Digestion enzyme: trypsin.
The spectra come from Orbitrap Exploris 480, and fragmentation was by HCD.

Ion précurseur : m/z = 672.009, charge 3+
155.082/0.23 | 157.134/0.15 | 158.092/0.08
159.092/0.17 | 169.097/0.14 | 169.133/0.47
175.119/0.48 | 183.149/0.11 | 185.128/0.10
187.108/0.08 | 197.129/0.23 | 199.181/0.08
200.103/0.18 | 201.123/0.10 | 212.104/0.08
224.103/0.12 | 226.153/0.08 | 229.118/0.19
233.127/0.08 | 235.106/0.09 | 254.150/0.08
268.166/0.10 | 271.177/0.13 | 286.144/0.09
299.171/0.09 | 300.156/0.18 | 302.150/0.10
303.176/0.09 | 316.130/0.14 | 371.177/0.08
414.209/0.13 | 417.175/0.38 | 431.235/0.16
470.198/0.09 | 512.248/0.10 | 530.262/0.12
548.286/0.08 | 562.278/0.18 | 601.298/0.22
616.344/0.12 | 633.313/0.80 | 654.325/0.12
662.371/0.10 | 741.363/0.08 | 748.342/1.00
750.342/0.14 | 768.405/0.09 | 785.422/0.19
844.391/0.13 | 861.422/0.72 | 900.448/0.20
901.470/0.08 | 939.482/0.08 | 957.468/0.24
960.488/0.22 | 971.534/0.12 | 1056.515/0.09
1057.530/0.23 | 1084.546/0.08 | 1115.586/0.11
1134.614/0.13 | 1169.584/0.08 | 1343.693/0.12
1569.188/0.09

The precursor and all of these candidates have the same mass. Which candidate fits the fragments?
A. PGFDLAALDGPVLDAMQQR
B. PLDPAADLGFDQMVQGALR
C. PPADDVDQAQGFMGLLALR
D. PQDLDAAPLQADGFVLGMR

(A)
How many b and y ions match? 16 for A, 1 for B, 1 for C and 1 for D.

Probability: 99%
Peak annotations: 155.082 b2, 157.134 internal-LA-CO, 158.092 y1-NH3, 169.133 internal-PV-CO, 175.119 y1, 185.128 internal-LA, 197.129 internal-PV, 201.123 internal-DL-CO, 229.118 internal-DL, 254.150 internal-GPV, 300.156 internal-DLA, 302.150 b3, 303.176 y2, 414.209 y3-NH3, 417.175 b4, 431.235 y3, 512.248 b5-H2O, 530.262 b5, 562.278 y4, 601.298 b6, 633.313 y5, 654.325 b7-H2O, 748.342 y6, 785.422 b8, 844.391 y7-NH3, 861.422 y7, 900.448 b9, 957.468 b10, 960.488 y8